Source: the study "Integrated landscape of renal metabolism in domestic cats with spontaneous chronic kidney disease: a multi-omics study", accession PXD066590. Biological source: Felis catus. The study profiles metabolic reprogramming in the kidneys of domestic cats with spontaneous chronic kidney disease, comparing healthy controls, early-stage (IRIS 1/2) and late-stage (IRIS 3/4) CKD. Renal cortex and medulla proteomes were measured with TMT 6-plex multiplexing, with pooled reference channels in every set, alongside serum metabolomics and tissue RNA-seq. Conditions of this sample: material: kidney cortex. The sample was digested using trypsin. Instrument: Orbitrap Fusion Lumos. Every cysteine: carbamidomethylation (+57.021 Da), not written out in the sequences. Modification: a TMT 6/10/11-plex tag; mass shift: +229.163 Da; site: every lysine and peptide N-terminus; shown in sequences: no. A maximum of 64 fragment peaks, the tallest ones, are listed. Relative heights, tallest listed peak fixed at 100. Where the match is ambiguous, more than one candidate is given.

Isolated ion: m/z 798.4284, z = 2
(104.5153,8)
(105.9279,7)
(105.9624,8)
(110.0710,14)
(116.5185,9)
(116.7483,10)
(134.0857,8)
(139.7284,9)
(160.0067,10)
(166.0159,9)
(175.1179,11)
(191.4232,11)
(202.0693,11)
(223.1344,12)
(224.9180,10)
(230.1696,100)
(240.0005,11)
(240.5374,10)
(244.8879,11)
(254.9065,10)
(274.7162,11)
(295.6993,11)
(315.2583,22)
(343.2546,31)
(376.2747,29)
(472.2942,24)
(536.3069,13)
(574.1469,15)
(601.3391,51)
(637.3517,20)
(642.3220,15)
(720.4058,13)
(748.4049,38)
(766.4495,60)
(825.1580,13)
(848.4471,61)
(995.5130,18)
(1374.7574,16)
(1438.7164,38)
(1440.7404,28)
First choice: LEEFPNTCK, 99%
PTMs: only the fixed ones; Mass error: -0.5 ppm; Bond coverage: 7 of 8; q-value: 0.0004; Protein: Lon protease homolog 2, peroxisomal (LONP2, A0ABI7W5S6); Species: Felis catus; Measured neutral mass: 1594.842 Da
Interpreted peaks: {"376.27": "y1", "536.31": "y2", "637.35": "y3", "848.45": "y5", "995.51": "y6", "343.25": "b1", "472.29": "b2", "601.34": "b3", "748.40": "b4", "315.26": "a1", "720.41": "a4", "230.17": "cleaved tag"}